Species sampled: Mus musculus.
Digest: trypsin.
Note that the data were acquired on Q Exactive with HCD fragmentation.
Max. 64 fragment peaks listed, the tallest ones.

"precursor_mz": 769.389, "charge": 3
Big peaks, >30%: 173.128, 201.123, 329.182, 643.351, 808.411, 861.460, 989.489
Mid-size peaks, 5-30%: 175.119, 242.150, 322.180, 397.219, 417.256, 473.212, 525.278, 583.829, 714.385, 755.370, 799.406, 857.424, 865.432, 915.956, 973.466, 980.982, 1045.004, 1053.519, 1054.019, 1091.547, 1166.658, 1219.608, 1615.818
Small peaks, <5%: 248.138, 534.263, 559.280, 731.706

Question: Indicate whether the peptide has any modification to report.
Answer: Yes. Modification entry: a diglycine remnant of ubiquitin on K9.

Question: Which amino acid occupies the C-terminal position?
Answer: The residue is arginine (R).

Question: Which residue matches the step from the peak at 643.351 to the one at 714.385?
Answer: The match is alanine (A): gap 71.034, residue mass 71.037.

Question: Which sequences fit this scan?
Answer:
1. SLQFTNPGK[+114.0429]QTEFAPEGGKR (firm)

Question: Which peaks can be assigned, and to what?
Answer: y_1 at 175.119, y_4 at 417.256, y_6 at 643.351, y_6^2+ at 322.180, y_7 at 714.385, y_8 at 861.460, y_10 at 1091.547, y_11 at 1219.608, y_14 at 1615.818, y_14^2+ at 808.411, y_15^2+ at 865.432, y_16^2+ at 915.956, y_17^2+ at 989.489, y_18^2+ at 1053.519, b_2 at 201.123, b_3 at 329.182, y_9-17 at 973.466, y_14-18^2+ at 799.406, y_17-17^2+ at 980.982, y_18-17^2+ at 1045.004, a_2 at 173.128, int LQ at 242.150, int PGK[+114.0429] at 397.219, int PGK[+114.0429]Q at 525.278, int PGK[+114.0429]QTE at 755.370

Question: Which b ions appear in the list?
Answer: b2 and b3.

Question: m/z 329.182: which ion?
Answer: That's b_3 at m/z 329.182, in other words the first 3 residues (SLQ), charge 1+.